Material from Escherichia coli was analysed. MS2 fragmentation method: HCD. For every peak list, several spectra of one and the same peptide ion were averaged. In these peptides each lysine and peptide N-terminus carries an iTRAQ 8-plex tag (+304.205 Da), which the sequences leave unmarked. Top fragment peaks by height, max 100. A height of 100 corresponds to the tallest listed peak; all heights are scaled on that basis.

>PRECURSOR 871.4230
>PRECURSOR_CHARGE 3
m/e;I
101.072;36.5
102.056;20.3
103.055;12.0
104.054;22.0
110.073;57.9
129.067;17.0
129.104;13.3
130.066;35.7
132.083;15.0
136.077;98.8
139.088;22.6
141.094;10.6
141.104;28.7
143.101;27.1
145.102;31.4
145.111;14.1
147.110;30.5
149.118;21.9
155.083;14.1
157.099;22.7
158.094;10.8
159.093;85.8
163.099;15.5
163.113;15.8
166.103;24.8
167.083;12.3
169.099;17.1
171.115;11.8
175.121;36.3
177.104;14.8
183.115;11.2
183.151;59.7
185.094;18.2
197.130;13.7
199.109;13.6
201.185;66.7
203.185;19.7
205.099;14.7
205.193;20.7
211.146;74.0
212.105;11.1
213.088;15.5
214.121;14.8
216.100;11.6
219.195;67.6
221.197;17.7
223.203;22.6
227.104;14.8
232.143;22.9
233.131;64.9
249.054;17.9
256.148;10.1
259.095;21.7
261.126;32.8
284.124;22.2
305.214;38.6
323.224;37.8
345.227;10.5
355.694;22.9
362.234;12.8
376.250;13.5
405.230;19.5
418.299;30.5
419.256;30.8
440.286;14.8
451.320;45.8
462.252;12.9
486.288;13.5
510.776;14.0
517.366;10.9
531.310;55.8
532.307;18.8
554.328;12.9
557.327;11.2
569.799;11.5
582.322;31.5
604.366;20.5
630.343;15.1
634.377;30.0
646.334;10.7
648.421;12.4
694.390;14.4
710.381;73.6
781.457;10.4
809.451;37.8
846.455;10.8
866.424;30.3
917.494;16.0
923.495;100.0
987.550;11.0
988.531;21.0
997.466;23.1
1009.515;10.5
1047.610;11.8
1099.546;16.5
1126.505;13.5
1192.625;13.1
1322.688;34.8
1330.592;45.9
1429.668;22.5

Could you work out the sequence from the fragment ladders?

The precursor, m/z 871.4230 with charge state 3+, has neutral mass 2611.247 Da.

y series, read from the C-terminus, starting from water plus a proton (19.018):
y1 175.121: +156.103 = R
y2 232.143: +57.022 = G
y3 345.227: +113.084 = L/I
y4 531.310: +186.083 = W
y5 646.334: +115.024 = D
y7 866.424: +220.090 = a gap that may be G + Y (this step gives no order)
y8 997.466: +131.042 = M
y9 1126.505: +129.039 = E
y11 1330.592: +204.087 = a gap that may be F + G (this step gives no order)
y12 1429.668: +99.076 = V
The last y ion falls 1182.59 short of MH+, which corresponds to residues left unassigned

b ions in order from the N-terminus, measured from a proton (1.007):
b1 362.234: +361.227 = G with the terminal +304.21
b2 419.256: +57.022 = G
b3 582.322: +163.066 = Y
b4 710.381: +128.059 = Q
b5 809.451: +99.070 = V
b6 923.495: +114.044 = N

b 923.495 plus y 1429.668 differs from the neutral mass plus two protons by 260.10 = a gap that may be E + M, or P + Y (this step gives no order)

Reading, N- to C-terminus: GGYQVN(260.10 Da)V(204.087 Da)EM(220.090 Da)DWLGR (unresolved stretches are given as masses). L stands for leucine or isoleucine, which have the same mass.

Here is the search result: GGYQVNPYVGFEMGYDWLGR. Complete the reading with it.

PY weighs 260.116, for the gap of 260.10.
GF weighs 204.090, for the gap of 204.087.
GY weighs 220.085, for the gap of 220.090.
Whole peptide: calculated 2611.247 Da, measured 2611.247.

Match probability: 99%
Identified fragments: 101.072 Q immonium; 102.056 E immonium; 104.054 M immonium; 136.077 Y immonium; 158.094 y1-NH3; 159.093 W immonium; 175.121 y1; 232.143 y2; 305.214 intact tag; 345.227 y3; 362.234 b1; 419.256 b2; 531.310 y4; 532.307 y4 M+1; 554.328 a3; 582.322 b3; 646.334 y5; 710.381 b4; 781.457 a5; 809.451 b5; 866.424 y7; 923.495 b6; 997.466 y8; 1126.505 y9; 1322.688 b10-NH3; 1330.592 y11; 1429.668 y12